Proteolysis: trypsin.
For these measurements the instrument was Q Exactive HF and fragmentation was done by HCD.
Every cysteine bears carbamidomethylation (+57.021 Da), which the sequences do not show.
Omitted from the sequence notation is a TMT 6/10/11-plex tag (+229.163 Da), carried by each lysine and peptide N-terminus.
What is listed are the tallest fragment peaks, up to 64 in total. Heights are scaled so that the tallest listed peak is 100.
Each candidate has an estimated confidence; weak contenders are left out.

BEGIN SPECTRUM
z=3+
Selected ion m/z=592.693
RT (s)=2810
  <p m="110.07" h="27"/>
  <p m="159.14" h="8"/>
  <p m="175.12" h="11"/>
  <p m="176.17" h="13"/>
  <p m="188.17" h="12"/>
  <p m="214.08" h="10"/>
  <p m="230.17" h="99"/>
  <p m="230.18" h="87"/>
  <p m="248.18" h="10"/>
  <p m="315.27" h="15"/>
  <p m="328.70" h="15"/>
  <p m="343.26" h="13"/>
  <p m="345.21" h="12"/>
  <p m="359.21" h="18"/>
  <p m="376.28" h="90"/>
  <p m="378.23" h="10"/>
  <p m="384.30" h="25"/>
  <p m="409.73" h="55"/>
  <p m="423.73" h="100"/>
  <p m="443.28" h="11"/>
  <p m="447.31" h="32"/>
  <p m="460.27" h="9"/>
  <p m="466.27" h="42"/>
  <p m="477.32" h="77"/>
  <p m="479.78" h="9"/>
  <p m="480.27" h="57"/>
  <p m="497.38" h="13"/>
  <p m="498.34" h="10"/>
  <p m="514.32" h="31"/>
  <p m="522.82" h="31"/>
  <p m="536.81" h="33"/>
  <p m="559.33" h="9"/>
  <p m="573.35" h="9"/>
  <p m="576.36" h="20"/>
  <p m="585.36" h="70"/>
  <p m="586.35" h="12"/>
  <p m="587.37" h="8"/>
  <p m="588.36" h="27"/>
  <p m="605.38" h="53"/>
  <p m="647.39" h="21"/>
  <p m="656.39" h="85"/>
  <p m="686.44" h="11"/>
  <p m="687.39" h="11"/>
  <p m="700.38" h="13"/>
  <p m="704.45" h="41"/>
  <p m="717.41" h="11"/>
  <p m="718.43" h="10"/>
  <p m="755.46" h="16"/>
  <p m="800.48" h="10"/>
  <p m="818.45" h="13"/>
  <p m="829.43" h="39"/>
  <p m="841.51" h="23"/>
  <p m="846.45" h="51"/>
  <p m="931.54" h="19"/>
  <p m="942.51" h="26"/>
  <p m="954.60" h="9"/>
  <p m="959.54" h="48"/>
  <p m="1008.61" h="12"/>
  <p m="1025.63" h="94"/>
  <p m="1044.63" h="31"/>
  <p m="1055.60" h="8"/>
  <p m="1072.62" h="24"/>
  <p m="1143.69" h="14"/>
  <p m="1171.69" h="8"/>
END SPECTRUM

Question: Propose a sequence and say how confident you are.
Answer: TRTEELIVQTK
Estimated confidence: 99%
Not ruled out: none

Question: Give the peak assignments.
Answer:
376.28: y(1) +K
477.32: y(2) +T
605.38: y(3) +Q
704.45: y(4) +V
717.41: b(4)
359.21: b(4)^2
846.45: b(5) +E
423.73: b(5)^2
959.54: b(6) +L
480.27: b(6)^2
1072.62: b(7) +I
536.81: b(7)^2
1171.69: b(8) +V
586.35: b(8)^2
587.37: y(3)-H2O
686.44: y(4)-H2O
700.38: b(4)-NH3
829.43: b(5)-NH3
942.51: b(6)-NH3
1055.60: b(7)-NH3
818.45: a(5)
931.54: a(6)
1044.63: a(7)
1143.69: a(8)
230.17: tag ion

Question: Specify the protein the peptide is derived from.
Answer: Neurolysin, mitochondrial (NLN, Q9BYT8), residues 59 to 69.

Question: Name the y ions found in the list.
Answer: y1, y2, y3 and y4.

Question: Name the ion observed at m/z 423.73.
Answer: Assignment for m/z 423.73: b(5)^2, i.e. the first 5 residues (TRTEE), charge 2+.

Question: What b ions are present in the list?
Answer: b4, b5, b6, b7 and b8.